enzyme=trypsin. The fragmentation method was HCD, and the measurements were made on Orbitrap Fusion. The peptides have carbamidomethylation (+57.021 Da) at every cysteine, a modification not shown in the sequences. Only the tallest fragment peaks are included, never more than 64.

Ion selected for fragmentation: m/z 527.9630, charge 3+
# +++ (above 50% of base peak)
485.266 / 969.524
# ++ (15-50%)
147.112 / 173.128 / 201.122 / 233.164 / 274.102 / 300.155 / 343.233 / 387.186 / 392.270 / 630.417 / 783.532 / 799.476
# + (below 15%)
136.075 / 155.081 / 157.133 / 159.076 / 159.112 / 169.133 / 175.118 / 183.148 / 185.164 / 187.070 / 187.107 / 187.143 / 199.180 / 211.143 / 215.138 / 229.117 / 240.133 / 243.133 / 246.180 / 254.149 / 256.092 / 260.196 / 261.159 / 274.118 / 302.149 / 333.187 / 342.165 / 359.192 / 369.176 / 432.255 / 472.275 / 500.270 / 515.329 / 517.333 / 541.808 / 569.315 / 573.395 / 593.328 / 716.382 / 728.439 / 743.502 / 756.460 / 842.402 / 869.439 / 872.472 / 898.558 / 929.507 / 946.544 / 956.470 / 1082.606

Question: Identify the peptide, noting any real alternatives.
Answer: ISGELLPGVFHVSAR
Match probability: 99%

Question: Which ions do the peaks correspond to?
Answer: 155.081 (PG internal); 159.076 (SA internal); 159.112 (VS-CO internal); 173.128 (a2); 175.118 (y1); 183.148 (LP-CO internal); 187.070 (GE internal); 187.107 (VS internal); 201.122 (b2); 211.143 (LP internal); 215.138 (EL-CO internal); 240.133 (b3-H2O); 243.133 (EL internal); 254.149 (PGV internal); 256.092 (SGE-H2O internal); 274.102 (SGE internal); 300.155 (GEL internal); 333.187 (y3); 359.192 (a4); 369.176 (b4-H2O); 387.186 (b4); 432.255 (y4); 472.275 (a5); 485.266 (y9²⁺); 500.270 (b5); 541.808 (y10²⁺); 569.315 (y5); 716.382 (y6); 872.472 (y8); 969.524 (y9); 1082.606 (y10)

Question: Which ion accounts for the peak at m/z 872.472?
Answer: The m/z 872.472 peak is y8, meaning the last 8 residues (GVFHVSAR), charge 1+.